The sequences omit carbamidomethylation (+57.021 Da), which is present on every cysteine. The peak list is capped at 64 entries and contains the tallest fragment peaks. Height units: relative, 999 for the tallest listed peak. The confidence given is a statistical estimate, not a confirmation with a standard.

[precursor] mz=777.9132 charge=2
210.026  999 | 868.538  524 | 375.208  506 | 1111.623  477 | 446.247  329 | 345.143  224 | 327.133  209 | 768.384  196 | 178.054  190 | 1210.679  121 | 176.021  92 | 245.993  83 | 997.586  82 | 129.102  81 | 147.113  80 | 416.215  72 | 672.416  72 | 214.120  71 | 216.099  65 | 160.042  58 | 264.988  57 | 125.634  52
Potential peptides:
1. AGSEVNEPVLLAPMK | confident
Formula: C68H115N17O22S | Calculated mass: 1553.8123 Da | Precursor error: -0.3 ppm | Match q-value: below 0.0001
Peak identities:
  147.113 y1
  375.208 y3
  446.247 y4
  672.416 y6
  868.538 y8
  997.586 y9
  1111.623 y10
  1210.679 y11
  216.099 b3
  345.143 b4
  129.102 y1-H2O
  327.133 b4-H2O
  214.120 internal VN

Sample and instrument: The protease here was trypsin. Instrument for these spectra: Q Exactive.